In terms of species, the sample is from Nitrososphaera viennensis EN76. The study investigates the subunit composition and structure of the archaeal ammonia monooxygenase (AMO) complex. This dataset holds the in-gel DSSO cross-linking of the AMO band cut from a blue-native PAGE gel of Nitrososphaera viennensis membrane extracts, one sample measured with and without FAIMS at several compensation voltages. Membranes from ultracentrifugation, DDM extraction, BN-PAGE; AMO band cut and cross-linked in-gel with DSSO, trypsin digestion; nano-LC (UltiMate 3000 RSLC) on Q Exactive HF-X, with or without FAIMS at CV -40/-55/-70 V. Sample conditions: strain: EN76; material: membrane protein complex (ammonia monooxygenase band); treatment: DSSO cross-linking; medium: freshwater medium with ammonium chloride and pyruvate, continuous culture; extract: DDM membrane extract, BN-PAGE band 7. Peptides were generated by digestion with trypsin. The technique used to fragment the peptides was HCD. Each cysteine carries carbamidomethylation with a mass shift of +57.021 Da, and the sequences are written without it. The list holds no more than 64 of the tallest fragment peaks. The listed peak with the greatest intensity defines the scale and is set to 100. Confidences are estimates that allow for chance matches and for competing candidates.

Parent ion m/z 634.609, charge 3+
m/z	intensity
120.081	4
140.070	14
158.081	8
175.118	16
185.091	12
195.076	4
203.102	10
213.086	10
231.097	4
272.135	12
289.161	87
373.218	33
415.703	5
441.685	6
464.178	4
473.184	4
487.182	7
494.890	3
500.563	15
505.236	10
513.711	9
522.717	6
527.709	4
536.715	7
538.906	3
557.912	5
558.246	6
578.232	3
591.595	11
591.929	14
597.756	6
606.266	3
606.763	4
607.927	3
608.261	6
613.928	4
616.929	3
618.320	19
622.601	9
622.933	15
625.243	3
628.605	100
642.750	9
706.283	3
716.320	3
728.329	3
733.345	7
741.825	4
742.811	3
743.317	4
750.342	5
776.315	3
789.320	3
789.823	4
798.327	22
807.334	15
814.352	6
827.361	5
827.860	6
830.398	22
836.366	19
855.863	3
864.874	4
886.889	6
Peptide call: ETGDNTGIFVPDITDNR with a calcium ion in place of two protons (+37.947 Da); the site is not settled
How sure: fairly high
Protein: Uncharacterized protein (NVIE_016740, A0A060HS03)
Residues: 387-403
Neutral mass: 1900.805 Da
Peak annotations: imm(F) = 120.081, y1 = 175.118, a2 = 203.102, b2-18 = 213.086, b2 = 231.097, y2-17 = 272.135, y2 = 289.161, y7^2 = 415.703, y4 = 505.236, y14^3 = 538.906, y15^3 = 557.912, y15^3 iso1 = 558.246, y16^3 = 591.595, y16^3 iso1 = 591.929, y5 = 618.320, p-18^3 = 628.605, y6-17 = 716.320, y6 = 733.345, y15-18^2 = 827.361, y15-17^2 = 827.860, y7 = 830.398, y15^2 = 836.366, y16^2 = 886.889